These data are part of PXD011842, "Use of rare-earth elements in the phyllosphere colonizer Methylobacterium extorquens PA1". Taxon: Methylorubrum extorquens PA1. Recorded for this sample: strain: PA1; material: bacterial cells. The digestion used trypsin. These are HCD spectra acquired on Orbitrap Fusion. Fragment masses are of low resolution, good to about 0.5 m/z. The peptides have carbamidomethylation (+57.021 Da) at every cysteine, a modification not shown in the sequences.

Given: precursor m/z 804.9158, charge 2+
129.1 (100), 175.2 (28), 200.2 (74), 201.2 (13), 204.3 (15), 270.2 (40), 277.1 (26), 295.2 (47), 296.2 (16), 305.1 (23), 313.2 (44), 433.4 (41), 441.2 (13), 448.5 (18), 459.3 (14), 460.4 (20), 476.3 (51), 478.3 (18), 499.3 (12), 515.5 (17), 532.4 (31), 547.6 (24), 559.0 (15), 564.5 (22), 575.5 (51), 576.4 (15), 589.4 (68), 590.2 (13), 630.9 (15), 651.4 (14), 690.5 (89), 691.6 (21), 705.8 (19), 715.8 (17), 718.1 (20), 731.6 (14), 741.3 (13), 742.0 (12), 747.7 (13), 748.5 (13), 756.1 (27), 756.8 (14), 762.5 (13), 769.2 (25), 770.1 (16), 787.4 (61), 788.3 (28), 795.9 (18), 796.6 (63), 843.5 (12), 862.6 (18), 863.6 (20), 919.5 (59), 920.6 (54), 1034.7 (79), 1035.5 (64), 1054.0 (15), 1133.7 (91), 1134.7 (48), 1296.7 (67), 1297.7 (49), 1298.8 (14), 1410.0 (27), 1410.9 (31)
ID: AKLYVDGGPGSTGTTGK, near certain, 98%
Chemical formula: C69H113N19O25
Calculated mass: 1607.8155 Da
Precursor error: +1.0 ppm
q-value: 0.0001
Protein: Beta-ketoacyl-[acyl-carrier-protein] synthase III (fabH, A0A1S1P7V4)
Protein positions: 197-213
Taxon: Methylorubrum extorquens
Annotated peaks: 204.3 (y2 +GK), 305.1 (y3 +T), 564.5 (y6 +TGT), 651.4 (y7 +S), 862.6 (y10 +GPG), 919.5 (y11 +G), 460.4 (y11++), 1034.7 (y12 +D), 1133.7 (y13 +V), 1296.7 (y14 +Y), 1410.0 (y15 +L), 705.8 (y15++), 200.2 (b2 +AK), 313.2 (b3 +L), 476.3 (b4 +Y), 575.5 (b5 +V), 690.5 (b6 +D), 747.7 (b7 +G), 129.1 (y1-H2O), 295.2 (b3-H2O), 459.3 (b4-NH3), 448.5 (a4), 795.9 (prec-H2O++), 576.4 (b5 isotope), 691.6 (b6 isotope), 1035.5 (y12 isotope), 1134.7 (y13 isotope), 1297.7 (y14 isotope)